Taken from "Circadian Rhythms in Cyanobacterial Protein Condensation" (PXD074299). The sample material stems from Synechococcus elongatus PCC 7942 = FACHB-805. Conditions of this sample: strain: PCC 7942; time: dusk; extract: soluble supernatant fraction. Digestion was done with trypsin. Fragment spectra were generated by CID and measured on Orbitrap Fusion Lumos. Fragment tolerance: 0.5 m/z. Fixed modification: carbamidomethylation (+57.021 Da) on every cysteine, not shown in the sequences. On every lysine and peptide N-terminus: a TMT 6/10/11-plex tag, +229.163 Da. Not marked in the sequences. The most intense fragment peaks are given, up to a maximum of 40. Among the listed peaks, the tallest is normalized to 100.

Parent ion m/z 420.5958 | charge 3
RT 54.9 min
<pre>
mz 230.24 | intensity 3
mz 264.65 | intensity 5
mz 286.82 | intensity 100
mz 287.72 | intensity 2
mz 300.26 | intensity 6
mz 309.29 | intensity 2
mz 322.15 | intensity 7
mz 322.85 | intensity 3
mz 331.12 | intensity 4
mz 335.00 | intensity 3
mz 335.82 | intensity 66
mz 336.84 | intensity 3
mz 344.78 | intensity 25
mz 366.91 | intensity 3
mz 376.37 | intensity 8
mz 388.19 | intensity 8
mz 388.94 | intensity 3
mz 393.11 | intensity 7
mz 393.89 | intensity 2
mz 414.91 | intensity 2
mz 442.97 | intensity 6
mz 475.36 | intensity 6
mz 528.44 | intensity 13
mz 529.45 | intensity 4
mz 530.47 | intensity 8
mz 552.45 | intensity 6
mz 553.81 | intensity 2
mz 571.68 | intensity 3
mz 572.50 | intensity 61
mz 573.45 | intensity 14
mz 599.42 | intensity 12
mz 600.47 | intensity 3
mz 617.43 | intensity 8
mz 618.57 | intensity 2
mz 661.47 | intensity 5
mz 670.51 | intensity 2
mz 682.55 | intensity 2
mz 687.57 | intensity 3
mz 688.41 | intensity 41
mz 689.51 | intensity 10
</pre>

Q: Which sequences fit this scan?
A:
  SAAASAPVK (almost certain)

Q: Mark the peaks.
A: 286.82: y(3)(2+); 300.26: b(5)-H2O(2+); 335.82: b(6)-H2O(2+); 344.78: b(6)(2+); 376.37: y(1); 388.19: b(2); 442.97: b(8)(2+); 475.36: y(2); 530.47: b(4); 572.50: y(3); 573.45: y(3) 13C; 599.42: b(5)-H2O; 600.47: b(5)-H2O 13C; 617.43: b(5); 618.57: b(5) 13C; 688.41: b(6); 689.51: b(6) 13C